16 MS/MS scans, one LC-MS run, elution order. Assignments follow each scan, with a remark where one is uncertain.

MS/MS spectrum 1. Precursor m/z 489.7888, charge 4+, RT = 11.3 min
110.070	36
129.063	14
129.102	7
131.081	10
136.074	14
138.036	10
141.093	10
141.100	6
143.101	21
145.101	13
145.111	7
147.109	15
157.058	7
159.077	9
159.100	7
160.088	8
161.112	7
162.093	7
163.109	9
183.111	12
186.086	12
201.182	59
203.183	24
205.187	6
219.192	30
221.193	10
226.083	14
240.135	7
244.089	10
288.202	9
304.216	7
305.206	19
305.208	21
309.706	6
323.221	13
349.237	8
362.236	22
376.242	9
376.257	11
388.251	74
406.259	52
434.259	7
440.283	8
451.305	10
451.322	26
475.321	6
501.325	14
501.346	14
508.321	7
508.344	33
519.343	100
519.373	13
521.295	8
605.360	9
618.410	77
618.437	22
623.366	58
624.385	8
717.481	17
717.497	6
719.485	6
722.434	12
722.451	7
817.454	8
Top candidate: (itraq8)-TIVVSSSAGQVN(deam)GK(itraq8) 80%
Identified fragments: b1 at 406.259; y1 at 451.322; y2 at 508.344; b2 at 519.343; b3 at 618.410; y3 at 623.366; b4 at 717.481; y4 at 722.434

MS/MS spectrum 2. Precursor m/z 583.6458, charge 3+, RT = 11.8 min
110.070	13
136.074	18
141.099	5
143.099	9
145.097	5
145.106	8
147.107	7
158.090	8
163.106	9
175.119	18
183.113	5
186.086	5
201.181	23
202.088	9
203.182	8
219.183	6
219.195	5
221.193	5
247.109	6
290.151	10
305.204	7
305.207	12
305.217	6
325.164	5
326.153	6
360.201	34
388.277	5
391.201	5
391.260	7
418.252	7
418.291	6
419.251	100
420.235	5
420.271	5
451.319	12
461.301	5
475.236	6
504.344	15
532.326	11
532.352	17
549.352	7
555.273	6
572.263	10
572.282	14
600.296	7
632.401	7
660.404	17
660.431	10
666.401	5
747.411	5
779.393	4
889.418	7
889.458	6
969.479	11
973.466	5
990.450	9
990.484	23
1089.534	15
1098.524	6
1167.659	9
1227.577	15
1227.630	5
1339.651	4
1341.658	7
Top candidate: (itraq8)-NLQVTAT(-h2o)YPDGQR 70% / (itraq8)-NLQVT(-h2o)ATYPDGQR 15%
These differ only in where the modification sits.
Identified fragments under the best match: imm(Y) at 136.074; y1-17 at 158.090; y1 at 175.119; internal GQ at 186.086; internal T(-h2o)Y at 247.109; y3 at 360.201; a1 at 391.260; b1 at 419.251; a2 at 504.344; y5 at 572.282; y11-18^2 at 600.296; a3 at 632.401; b3 at 660.404; y8 at 889.418; y9 at 990.450; y10 at 1089.534

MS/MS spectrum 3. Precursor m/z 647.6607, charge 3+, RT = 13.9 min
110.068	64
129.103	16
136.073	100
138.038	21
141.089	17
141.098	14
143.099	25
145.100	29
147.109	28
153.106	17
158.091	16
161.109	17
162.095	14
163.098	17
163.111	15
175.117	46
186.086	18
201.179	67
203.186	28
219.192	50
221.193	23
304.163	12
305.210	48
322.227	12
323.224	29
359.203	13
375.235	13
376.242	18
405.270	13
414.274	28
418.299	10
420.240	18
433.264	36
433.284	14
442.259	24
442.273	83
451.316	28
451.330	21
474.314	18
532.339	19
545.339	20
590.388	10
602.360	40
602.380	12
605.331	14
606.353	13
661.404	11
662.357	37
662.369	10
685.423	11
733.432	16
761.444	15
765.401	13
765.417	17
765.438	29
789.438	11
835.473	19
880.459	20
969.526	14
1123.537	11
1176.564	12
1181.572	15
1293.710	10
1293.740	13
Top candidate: (itraq8)-HYGVGQN(deam)DYGAVSLR 80% / (itraq8)-HYGVGQ(deam)NDYGAVSLR 15%
These differ only in where the modification sits.
Taxon: Arachis hypogaea
Identified fragments under the best match: imm(H) at 110.068; imm(Y) at 136.073; y1-17 at 158.091; y1 at 175.117; whole tag at 305.210; y3 at 375.235; a1 at 414.274; b1 at 442.273; y5 at 545.339; y6 at 602.360; b2 at 605.331; b3 at 662.357; y7 at 765.417; y8 at 880.459; y10 at 1123.537; b8 at 1176.564

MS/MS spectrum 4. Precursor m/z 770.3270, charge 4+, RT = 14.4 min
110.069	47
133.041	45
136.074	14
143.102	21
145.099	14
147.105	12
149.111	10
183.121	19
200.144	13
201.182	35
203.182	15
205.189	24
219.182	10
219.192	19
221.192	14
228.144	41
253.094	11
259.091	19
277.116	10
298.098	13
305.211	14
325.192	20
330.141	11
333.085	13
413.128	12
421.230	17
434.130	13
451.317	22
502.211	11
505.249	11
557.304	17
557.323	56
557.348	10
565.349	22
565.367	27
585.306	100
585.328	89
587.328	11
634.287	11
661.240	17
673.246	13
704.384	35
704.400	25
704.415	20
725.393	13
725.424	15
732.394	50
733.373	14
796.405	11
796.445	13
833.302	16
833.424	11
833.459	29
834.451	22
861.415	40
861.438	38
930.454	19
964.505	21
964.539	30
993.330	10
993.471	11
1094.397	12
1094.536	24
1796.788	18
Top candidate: RAPPYFEC(cam)TC(cam)GDTFDHC(cam)PAAC(cam)NK(itraq8) 90%
Molecular formula: C123[13C]7H192N37[15N]O41S4
Taxon: Arachis hypogaea
Order taken from the database: R1-A2, P4-Y5, C8-C10, G11-C17, P18-A20
Identified fragments: imm(H) at 110.069; imm(C(cam)) at 133.041; imm(Y) at 136.074; b2 at 228.144; whole tag at 305.211; b3 at 325.192; internal C(cam)GD at 333.085; internal TC(cam)GD at 434.130; y1 at 451.317; y2 at 565.367; b5 at 585.306; internal PPYFE at 634.287; a6 at 704.384; y3 at 725.393; b6 at 732.394; a7 at 833.424; b7 at 861.415; y6 at 964.505; y13 at 1796.788

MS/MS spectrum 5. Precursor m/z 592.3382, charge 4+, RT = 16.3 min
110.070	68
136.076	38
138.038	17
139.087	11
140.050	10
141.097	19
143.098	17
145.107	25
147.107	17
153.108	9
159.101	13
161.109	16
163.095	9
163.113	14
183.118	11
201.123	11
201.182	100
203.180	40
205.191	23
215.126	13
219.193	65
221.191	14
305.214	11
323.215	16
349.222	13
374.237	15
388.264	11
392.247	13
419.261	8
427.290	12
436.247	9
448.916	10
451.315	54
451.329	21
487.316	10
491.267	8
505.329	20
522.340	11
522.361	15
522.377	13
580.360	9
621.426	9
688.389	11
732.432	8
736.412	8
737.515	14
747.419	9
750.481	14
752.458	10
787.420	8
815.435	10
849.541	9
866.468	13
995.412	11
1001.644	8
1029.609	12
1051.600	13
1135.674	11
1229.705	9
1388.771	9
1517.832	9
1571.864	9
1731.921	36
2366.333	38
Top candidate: (itraq8)-K(itraq8)YELSHEVDLAK(itraq8) with a sodium ion in place of a proton (+21.982 Da); the site is not settled 90%
Taxon: Arachis hypogaea
Identified fragments: imm(H) at 110.070; imm(Y) at 136.076; whole tag at 305.214; y1 at 451.315; y2-17 at 505.329; y2 at 522.361; b1 at 737.515; y4 at 750.481; y11^2 at 815.435; y5 at 849.541; b9^2 at 866.468; b3 at 1051.600; b6 at 1388.771; b7 at 1517.832; b9 at 1731.921

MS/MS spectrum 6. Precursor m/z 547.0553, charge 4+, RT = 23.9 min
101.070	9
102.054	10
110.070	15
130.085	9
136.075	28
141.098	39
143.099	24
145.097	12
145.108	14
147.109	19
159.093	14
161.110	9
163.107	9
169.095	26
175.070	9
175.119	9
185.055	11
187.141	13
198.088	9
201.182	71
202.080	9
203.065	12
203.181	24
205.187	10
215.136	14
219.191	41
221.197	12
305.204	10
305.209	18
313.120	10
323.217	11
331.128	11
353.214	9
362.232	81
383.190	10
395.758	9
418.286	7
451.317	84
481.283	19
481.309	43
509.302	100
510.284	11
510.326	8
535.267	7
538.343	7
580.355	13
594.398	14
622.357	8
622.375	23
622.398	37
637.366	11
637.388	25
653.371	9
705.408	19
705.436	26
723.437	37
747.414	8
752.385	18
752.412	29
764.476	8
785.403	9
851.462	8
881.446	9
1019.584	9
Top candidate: (itraq8)-GFLTINSQPAVN(deam)GEK(itraq8) picked at isotope +1 70% / (itraq8)-GFLTIN(deam)SQPAVN(deam)GEK(itraq8) 10%
The 1 Da shift has two readings: isotope or deamidation.
Taxon: Arachis hypogaea
Identified fragments under the best match: imm(Q) at 101.070; imm(E) at 102.054; internal PA at 169.095; b1 at 362.232; internal PAVN(deam) at 383.190; y1 at 451.317; a2 at 481.309; b2 at 509.302; y7^2 at 510.284; y2 at 580.355; a3 at 594.398; b3 at 622.398; y3 at 637.388; b4-18 at 705.436; b4 at 723.437; y4 at 752.412; y5 at 851.462; y7 at 1019.584

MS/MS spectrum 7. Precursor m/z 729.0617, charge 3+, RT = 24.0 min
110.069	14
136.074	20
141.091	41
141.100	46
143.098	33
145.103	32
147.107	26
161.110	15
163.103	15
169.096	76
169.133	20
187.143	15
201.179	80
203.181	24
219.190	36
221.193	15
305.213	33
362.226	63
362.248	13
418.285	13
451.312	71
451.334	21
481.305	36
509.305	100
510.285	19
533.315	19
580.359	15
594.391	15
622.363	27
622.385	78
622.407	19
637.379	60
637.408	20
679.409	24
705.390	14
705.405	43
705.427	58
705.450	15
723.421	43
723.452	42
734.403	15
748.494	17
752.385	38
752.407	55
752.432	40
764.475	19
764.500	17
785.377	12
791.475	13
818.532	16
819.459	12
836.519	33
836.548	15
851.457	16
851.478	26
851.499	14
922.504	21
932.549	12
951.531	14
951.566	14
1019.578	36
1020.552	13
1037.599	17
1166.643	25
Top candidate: (itraq8)-GFLTIN(deam)SQPAVN(deam)GEK(itraq8) 65% / (itraq8)-GFLTINSQ(deam)PAVN(deam)GEK(itraq8) 20% / (itraq8)-GFLTINSQPAVN(deam)GEK(itraq8) picked at isotope +1 15%
Taxon: Arachis hypogaea
Identified fragments under the best match: whole tag at 305.213; y1 at 451.312; a2 at 481.305; b2 at 509.305; y7^2 at 510.285; y2 at 580.359; a3 at 594.391; b3 at 622.385; y3 at 637.379; b4-18 at 705.427; b4 at 723.421; y4-18 at 734.403; y4 at 752.407; b5 at 836.519; y5 at 851.478; y6 at 922.504; b6 at 951.531; y7 at 1019.578; b7-18 at 1020.552; b8 at 1166.643

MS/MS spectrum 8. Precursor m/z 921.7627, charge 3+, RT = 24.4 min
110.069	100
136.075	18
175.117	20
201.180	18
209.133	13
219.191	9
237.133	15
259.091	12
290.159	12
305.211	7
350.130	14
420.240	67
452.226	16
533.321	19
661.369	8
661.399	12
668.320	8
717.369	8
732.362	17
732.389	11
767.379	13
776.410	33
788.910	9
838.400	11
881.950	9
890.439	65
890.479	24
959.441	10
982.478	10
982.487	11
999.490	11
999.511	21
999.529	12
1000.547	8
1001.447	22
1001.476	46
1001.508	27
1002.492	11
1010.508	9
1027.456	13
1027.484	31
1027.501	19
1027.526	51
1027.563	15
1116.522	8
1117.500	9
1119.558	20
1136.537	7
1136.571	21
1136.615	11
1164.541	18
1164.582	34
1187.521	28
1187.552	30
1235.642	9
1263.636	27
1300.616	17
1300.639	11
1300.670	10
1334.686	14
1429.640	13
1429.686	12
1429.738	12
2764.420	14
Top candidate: (itraq8)-DLQN(deam)NHHVAEIADYAVSEYNR 75% / (itraq8)-DLQ(deam)NNHHVAEIADYAVSEYNR 15%
These differ only in where the modification sits.
Taxon: Arachis hypogaea
Identified fragments under the best match: imm(H) at 110.069; imm(Y) at 136.075; y1 at 175.117; internal HV at 237.133; whole tag at 305.211; b1 at 420.240; y3 at 452.226; b2 at 533.321; b10^2 at 732.362; y6 at 767.379; b4 at 776.410; b11^2 at 788.910; y7 at 838.400; b13^2 at 881.950; b5 at 890.439; a6 at 999.511; y8 at 1001.476; b6 at 1027.501; a7 at 1136.571; b7 at 1164.582; y10 at 1187.521; a8 at 1235.642; b8 at 1263.636; y11 at 1300.616; b9 at 1334.686; y12 at 1429.640

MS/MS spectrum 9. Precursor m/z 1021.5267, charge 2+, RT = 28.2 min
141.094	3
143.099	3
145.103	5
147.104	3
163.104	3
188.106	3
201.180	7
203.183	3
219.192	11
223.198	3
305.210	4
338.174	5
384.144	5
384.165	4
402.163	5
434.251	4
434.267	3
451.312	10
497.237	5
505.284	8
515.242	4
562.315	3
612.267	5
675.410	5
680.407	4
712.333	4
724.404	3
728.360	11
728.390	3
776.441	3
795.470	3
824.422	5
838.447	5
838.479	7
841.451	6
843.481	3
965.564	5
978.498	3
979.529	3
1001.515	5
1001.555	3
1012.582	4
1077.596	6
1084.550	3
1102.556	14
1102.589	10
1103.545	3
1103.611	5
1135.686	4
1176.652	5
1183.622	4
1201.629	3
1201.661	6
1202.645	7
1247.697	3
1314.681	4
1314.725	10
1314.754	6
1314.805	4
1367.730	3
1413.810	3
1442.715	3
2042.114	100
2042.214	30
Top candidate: DGQTLNVLVTYDANSK(itraq8) 99%
Molecular formula: C81[13C]7H144N23[15N]O31
Order taken from the database: D1-T4, D12-S15
Identified fragments: whole tag at 305.210; b4-18 at 384.144; b4 at 402.163; y1 at 451.312; b5-18 at 497.237; b5 at 515.242; b6-17 at 612.267; b7 at 728.360; b8-17 at 824.422; y5 at 838.447; b8 at 841.451; y6 at 1001.515; y7-18 at 1084.550; y7 at 1102.556; y8-18 at 1183.622; y8 at 1201.629; y9 at 1314.725; y10 at 1413.810

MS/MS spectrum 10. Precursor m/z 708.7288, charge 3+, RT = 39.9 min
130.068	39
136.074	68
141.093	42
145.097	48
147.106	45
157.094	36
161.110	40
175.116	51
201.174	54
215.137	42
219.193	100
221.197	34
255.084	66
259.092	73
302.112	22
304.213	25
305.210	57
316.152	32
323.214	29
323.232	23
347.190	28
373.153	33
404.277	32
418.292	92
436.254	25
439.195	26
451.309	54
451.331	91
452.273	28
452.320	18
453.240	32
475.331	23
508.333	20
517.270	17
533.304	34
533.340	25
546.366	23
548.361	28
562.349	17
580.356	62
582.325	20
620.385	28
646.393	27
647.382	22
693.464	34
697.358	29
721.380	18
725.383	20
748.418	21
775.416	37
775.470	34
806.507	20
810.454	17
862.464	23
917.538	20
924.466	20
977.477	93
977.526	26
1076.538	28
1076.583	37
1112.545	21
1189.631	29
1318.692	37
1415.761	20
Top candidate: (itraq8)-LNN(deam)QSDVLELLEK(itraq8) 40% / (itraq8)-LN(deam)NQSDVLELLEK(itraq8) 35% / (itraq8)-LNNQ(deam)SDVLELLEK(itraq8) 20%
These differ only in where the modification sits.
Taxon: Arachis hypogaea
Identified fragments under the best match: whole tag at 305.210; b1 at 418.292; y1 at 451.309; y2-18 at 562.349; y2 at 580.356; b4 at 775.416; y4 at 806.507; b5 at 862.464; y5-18 at 917.538; b6 at 977.477; b7 at 1076.538; b8 at 1189.631; b9 at 1318.692

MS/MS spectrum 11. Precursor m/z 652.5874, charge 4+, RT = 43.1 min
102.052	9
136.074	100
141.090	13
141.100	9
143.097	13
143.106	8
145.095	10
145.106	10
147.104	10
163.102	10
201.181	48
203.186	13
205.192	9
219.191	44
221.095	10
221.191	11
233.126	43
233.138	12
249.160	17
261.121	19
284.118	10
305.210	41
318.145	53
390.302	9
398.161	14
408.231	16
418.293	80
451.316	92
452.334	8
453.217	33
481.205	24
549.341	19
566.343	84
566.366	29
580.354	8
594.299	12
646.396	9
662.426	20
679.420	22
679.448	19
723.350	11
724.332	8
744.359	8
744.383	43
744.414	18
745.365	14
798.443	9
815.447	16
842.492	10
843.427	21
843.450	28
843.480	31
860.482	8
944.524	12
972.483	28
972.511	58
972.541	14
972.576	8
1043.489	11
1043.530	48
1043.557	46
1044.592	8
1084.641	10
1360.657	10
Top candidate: (itraq8)-IN(-nh3)NDVEAPYGYIEYLDK(itraq8) 35% / (itraq8)-INN(-nh3)DVEAPYGYIEYLDK(itraq8) 35%
These differ only in where the modification sits.
Identified fragments under the best match: imm(Y) at 136.074; whole tag at 305.210; internal PYG at 318.145; a1 at 390.302; b1 at 418.293; y1 at 451.316; internal PYGY at 481.205; y2 at 566.343; y3 at 679.420; b4 at 744.383; a5 at 815.447; y4 at 842.492; b5 at 843.450; b6 at 972.483; b7 at 1043.530; b10 at 1360.657

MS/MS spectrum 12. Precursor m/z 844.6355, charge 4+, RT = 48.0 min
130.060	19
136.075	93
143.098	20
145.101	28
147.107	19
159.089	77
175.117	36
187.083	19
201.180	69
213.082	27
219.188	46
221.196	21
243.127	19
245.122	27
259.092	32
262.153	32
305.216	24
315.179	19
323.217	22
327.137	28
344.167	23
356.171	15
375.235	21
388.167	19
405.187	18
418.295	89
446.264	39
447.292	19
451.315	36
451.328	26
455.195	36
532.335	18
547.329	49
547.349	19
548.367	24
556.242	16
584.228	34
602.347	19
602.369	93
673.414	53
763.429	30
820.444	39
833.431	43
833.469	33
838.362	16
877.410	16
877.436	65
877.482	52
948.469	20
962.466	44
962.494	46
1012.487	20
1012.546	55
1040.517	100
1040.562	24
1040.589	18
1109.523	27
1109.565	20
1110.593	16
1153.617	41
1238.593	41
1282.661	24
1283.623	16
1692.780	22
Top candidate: (itraq8)-IESEGGYIETWNPN(deam)NQEFQ(deam)C(cam)AGVALSR 40% / (itraq8)-IESEGGYIETWNPNN(deam)QEFQ(deam)C(cam)AGVALSR 25% / (itraq8)-IESEGGYIETWNPNNQ(deam)EFQ(deam)C(cam)AGVALSR 10% / (itraq8)-IESEGGYIETWN(deam)PNNQEFQ(deam)C(cam)AGVALSR 10%
These differ only in where the modification sits.
Identified fragments under the best match: imm(Y) at 136.075; y1 at 175.117; y2-17 at 245.122; y2 at 262.153; whole tag at 305.216; y3 at 375.235; internal C(cam)AGV at 388.167; b1 at 418.295; y4 at 446.264; internal PN(deam)NQ at 455.195; b2 at 547.349; y6 at 602.369; y7 at 673.414; b4 at 763.429; b5 at 820.444; y8 at 833.431; y15-17^2 at 838.362; y9 at 962.466; b7 at 1040.517; y10 at 1109.523; b8 at 1153.617; y11 at 1238.593; b9 at 1282.661; y15 at 1692.780

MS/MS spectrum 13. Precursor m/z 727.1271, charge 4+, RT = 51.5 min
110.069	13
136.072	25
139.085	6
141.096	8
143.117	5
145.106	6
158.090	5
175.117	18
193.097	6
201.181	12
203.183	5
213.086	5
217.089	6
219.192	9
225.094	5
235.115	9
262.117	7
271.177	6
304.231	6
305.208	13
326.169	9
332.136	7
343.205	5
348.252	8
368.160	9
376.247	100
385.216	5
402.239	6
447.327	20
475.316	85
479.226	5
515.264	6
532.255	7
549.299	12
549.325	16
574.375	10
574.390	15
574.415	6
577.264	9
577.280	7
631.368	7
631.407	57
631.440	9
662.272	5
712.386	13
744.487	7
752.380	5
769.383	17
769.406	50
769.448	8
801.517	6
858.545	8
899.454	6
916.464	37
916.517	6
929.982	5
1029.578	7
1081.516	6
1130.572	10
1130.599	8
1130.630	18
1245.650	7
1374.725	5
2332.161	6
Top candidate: (itraq8)-AVVGIGGPLDHPDQN(deam)TLFGYFNIR 55% / (itraq8)-AVVGIGGPLDHPDQNTLFGYFNIR picked at isotope +1 20% / (itraq8)-AVVGIGGPLDHPDQ(deam)NTLFGYFNIR 15%
Taxon: Arachis hypogaea
Identified fragments under the best match: imm(H) at 110.069; y1-17 at 158.090; y1 at 175.117; internal PD at 213.086; internal FN at 262.117; y2-17 at 271.177; internal PLD at 326.169; a1 at 348.252; internal FGY at 368.160; b1 at 376.247; y3-17 at 385.216; y3 at 402.239; a2 at 447.327; b2 at 475.316; b3 at 574.390; b4 at 631.407; y5 at 712.386; b5 at 744.487; y6-17 at 752.380; y6 at 769.406; b6 at 801.517; b7 at 858.545; y7-17 at 899.454; y7 at 916.464; b16-18^2 at 929.982; y19^2 at 1081.516; y9 at 1130.599; y10 at 1245.650; y21 at 2332.161

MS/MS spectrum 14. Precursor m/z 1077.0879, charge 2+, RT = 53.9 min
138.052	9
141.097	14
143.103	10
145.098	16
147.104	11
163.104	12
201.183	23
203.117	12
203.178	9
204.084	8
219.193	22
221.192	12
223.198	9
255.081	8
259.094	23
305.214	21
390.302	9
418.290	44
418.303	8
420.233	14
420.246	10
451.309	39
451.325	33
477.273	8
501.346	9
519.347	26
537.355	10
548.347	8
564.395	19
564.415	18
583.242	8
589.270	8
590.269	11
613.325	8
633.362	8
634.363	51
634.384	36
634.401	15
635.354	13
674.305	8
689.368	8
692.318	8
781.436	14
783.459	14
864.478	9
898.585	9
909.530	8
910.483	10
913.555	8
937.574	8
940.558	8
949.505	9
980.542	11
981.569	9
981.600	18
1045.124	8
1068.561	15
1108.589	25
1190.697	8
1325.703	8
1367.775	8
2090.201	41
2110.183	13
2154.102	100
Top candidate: (itraq8)-LTN(deam)FQAQFSFVIK(itraq8) picked at isotope +1 90%
Molecular formula: C88[13C]14H158N22[15N]2O26
Order taken from the database: Q5-A6, F8-V11
Identified fragments: whole tag at 305.214; a1 at 390.302; b1 at 418.290; y1 at 451.325; b2 at 519.347; y2 at 564.395; b3 at 634.363; b4 at 781.436; b6 at 980.542; b7 at 1108.589

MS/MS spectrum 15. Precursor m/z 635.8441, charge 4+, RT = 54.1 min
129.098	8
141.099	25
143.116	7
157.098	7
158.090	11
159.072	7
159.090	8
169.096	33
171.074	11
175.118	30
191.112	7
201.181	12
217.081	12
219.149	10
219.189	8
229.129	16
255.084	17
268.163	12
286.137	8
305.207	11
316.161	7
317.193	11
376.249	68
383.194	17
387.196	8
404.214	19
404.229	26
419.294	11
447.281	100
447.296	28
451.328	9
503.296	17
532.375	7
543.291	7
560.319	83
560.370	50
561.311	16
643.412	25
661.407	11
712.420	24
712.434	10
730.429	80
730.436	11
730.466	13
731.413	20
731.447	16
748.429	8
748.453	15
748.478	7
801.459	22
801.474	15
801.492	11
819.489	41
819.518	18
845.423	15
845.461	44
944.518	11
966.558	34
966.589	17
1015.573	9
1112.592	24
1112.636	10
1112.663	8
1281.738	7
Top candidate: (itraq8)-AALTSAFVTDFPAVN(deam)GLGVSAAR 98%
Molecular formula: C107[13C]7H182N29[15N]O35
Order taken from the database: V8-F11, G16-L17
Identified fragments: internal GV at 157.098; y1-17 at 158.090; internal PA at 169.096; y1 at 175.118; internal TD at 217.081; y2-17 at 229.129; y3 at 317.193; b1 at 376.249; internal PAVN(deam) at 383.194; y4-17 at 387.196; y4 at 404.229; a2 at 419.294; b2 at 447.281; y5 at 503.296; a3 at 532.375; y6-17 at 543.291; y6 at 560.319; b3 at 560.370; b4-18 at 643.412; b4 at 661.407; y8-18 at 712.420; y8 at 730.429; b5-18 at 730.436; b5 at 748.453; b6-18 at 801.474; b6 at 819.489; y9 at 845.461; y10 at 944.518; b7 at 966.558; y11 at 1015.573; y12 at 1112.592

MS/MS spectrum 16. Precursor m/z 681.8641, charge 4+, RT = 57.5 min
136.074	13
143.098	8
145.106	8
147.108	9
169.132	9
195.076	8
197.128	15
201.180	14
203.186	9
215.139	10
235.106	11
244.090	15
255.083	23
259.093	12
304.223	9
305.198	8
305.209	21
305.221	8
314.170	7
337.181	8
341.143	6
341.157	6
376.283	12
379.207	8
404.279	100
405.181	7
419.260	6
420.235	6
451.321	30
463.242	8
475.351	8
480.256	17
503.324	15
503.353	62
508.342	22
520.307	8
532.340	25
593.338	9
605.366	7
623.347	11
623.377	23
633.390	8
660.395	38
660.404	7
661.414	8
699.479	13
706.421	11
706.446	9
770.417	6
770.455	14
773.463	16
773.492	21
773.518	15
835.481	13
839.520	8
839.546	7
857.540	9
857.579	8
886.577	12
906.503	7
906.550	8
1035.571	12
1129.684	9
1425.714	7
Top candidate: (itraq8)-VVPVASMLTPNQFEAELLTGFR picked at isotope +1 40% / (itraq8)-VVPVASMLTPN(deam)QFEAELLTGFR 40% / (itraq8)-VVPVASMLTPNQ(deam)FEAELLTGFR 10%
The 1 Da shift has two readings: isotope or deamidation.
Identified fragments under the best match: internal AEL at 314.170; a1 at 376.283; y3 at 379.207; b1 at 404.279; a2 at 475.351; y4 at 480.256; b2 at 503.353; y5 at 593.338; b4 at 699.479; y6 at 706.421; y7 at 835.481; b6-18 at 839.520; b6 at 857.540; y8 at 906.503

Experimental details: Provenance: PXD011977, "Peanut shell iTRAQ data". This sample is of Arachis hypogaea origin. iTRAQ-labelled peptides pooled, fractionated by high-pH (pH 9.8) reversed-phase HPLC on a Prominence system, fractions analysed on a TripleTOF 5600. The sample: run type: fraction series; material: shell; extract: high-pH reversed-phase peptide fraction; itraq channels: mixed treatment conditions. Protease for the digest: trypsin. Data acquired on TripleTOF 5600.